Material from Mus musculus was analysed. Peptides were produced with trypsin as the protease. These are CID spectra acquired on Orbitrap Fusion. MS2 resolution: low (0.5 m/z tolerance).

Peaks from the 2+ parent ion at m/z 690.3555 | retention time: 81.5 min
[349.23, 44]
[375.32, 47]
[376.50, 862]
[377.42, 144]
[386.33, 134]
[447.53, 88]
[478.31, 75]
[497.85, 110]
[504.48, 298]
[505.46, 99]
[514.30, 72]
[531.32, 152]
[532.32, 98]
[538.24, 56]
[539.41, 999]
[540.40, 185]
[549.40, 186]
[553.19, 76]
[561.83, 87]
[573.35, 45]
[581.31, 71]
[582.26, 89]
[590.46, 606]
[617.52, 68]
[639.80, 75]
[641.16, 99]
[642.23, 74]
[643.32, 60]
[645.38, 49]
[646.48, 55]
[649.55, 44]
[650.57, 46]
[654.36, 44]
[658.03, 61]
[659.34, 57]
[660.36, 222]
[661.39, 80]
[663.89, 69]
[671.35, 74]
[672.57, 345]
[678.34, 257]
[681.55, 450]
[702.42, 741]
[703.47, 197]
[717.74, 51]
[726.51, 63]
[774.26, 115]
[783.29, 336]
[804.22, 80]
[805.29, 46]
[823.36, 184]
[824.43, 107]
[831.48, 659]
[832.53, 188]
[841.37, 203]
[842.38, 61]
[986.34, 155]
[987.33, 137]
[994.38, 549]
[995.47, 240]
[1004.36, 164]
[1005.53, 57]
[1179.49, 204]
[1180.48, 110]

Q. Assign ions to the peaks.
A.
376.50 y1
377.42 y1 isotope
386.33 b4
497.85 y5 2+
531.32 b5-H2O
539.41 y2
540.40 y2 isotope
549.40 b5
561.83 y6 2+
590.46 y7 2+
639.80 y8 2+
660.36 b6-H2O
661.39 b6-H2O isotope
678.34 b6
681.55 prec-H2O 2+
702.42 y3
703.47 y3 isotope
823.36 b7-H2O
824.43 b7-H2O isotope
831.48 y4
832.53 y4 isotope
841.37 b7
842.38 b7 isotope
986.34 b8-H2O
994.38 y5
995.47 y5 isotope
1004.36 b8
1005.53 b8 isotope
1179.49 y7
1180.48 y7 isotope

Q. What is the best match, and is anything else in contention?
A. TVGQYEYYK[+229.1629]
Reliability: almost certain, 99%

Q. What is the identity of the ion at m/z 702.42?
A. The ion observed at m/z 702.42 is y3. It represents the last 3 residues (YYK), charge 1+.